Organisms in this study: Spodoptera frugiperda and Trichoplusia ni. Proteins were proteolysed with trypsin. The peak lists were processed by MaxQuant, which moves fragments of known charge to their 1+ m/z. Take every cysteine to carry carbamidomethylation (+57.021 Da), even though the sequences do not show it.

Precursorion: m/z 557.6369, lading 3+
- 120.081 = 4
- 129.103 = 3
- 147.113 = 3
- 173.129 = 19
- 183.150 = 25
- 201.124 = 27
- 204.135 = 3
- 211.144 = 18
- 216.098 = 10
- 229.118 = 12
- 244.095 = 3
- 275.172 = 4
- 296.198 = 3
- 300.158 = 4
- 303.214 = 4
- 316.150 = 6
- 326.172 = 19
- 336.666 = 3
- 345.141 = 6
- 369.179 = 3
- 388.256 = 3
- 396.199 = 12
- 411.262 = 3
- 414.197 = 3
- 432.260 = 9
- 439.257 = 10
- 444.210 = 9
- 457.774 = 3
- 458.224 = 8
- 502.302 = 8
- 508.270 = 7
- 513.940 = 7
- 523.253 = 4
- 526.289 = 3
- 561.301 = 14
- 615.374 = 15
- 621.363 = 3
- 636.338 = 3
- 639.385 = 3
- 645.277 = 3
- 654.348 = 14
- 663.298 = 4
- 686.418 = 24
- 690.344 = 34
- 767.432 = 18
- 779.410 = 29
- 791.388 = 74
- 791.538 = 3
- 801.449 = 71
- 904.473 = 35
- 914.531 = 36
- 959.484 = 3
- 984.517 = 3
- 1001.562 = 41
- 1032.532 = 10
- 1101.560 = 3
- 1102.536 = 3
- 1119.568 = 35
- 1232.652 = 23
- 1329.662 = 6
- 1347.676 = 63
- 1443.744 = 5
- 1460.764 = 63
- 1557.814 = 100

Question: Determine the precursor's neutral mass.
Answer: That works out to 1669.889 Da: (m/z − 1.00728) × 3.

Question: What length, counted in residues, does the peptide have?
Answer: Its length is 14 residues.

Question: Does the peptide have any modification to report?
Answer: None.

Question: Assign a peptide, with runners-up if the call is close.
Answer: LPLDLSQLTEEERK (99%)

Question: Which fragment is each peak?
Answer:
  129.103 y1-H2O
  147.113 y1
  173.129 internal-LS-CO
  183.150 a2
  201.124 internal-LS
  211.144 b2
  216.098 internal-SQ
  229.118 internal-LD
  303.214 y2
  316.150 internal-DLS
  326.172 internal-PLD
  336.666 y5-H2O++
  396.199 y6++
  411.262 a4
  432.260 y3
  439.257 b4
  444.210 internal-DLSQ
  526.289 internal-PLDLS
  561.301 y4
  621.363 b6-H2O
  654.348 internal-PLDLSQ
  690.344 y5
  767.432 b7
  779.410 y13++
  791.388 y6
  904.473 y7
  1032.532 y8
  1101.560 y9-H2O
  1102.536 y9-NH3
  1119.568 y9
  1232.652 y10
  1329.662 y11-H2O
  1347.676 y11
  1443.744 y12-NH3
  1460.764 y12
  1557.814 y13

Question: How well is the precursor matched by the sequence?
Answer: Calculated m/z 557.6368 implies an error of +0.1 ppm.

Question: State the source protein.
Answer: 39S ribosomal protein L55, mitochondrial (LOC113495483, A0A7E5VP50, Trichoplusia ni), residues 66 to 79.

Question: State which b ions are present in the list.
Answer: b2, b4 and b7.